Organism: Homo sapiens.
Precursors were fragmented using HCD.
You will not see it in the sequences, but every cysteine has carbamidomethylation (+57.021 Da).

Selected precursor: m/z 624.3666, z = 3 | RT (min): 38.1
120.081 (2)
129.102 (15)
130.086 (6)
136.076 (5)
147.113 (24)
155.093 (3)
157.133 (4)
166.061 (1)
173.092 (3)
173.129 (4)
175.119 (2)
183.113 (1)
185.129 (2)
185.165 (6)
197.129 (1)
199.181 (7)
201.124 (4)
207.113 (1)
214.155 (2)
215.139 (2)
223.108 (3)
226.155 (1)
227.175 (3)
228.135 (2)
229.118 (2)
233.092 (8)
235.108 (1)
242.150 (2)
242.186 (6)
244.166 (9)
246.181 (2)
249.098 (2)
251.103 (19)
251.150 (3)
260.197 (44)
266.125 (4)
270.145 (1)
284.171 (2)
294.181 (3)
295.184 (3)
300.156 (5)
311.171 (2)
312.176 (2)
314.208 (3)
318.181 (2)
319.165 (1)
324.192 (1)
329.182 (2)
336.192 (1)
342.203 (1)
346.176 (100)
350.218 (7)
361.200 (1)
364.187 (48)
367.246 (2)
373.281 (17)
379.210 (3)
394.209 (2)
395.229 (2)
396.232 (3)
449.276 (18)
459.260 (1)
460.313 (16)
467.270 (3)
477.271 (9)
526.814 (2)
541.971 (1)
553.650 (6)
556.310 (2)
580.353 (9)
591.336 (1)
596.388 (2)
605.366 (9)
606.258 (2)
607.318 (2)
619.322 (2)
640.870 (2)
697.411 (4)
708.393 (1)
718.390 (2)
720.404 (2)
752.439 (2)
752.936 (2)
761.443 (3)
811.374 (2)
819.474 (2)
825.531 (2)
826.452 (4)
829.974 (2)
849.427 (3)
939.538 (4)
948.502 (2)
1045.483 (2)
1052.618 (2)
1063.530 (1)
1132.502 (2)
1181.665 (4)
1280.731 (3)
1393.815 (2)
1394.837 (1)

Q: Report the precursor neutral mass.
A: 1870.078 Da, found by subtracting 1.00728 from the m/z and multiplying the difference by 3.

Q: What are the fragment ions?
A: 147.113 [y1]; 129.102 [y1-18]; 244.166 [y2]; 350.218 [b3]; 553.650 [y14(3+)]; 130.086 [y1-17]; 185.165 [a2]; 939.538 [y8]; 697.411 [y12(2+)]; 1181.665 [y10]; 826.452 [y7]; 1280.731 [y11]; 761.443 [y13(2+)]; 1052.618 [y9]; 752.936 [y13-17(2+)]; 829.974 [y14(2+)]; 640.870 [y11(2+)]; 1393.815 [y12]; 752.439 [y13-18(2+)]; 526.814 [y9(2+)]; 819.474 [b7]; 556.310 [y5]; 270.145 [y5-17(2+)]; 459.260 [y4]; 226.155 [y2-18]; 1394.837 [b12-18]; 591.336 [y10(2+)]

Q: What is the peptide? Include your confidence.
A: VLHQLVEIINRPNTPK (99%)